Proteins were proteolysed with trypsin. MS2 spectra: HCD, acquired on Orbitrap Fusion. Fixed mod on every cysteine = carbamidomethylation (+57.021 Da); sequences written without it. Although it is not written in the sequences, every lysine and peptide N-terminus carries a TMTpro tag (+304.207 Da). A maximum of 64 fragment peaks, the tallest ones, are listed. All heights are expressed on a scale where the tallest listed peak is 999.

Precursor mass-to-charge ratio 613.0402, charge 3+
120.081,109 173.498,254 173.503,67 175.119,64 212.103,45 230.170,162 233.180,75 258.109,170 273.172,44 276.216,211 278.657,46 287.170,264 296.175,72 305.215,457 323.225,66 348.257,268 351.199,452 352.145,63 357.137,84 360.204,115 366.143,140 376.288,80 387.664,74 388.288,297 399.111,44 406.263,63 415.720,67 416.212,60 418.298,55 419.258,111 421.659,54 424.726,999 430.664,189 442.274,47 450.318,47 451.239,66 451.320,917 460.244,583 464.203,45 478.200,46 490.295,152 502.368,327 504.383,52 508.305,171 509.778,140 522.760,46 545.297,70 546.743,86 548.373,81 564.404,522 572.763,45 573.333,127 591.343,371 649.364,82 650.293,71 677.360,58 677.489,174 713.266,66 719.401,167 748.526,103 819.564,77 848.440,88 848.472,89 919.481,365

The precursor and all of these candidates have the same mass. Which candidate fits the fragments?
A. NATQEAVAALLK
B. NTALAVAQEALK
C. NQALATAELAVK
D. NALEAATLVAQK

Option A.

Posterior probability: 99%
Peaks accounted for: tag ion = 305.22, b(1) = 419.26, y(1) = 451.32, b(2) = 490.30, y(2) = 564.40, b(3)-H2O = 573.33, b(3) = 591.34, y(3) = 677.49, b(4) = 719.40, y(4) = 748.53, y(5) = 819.56, b(5) = 848.44, b(6) = 919.48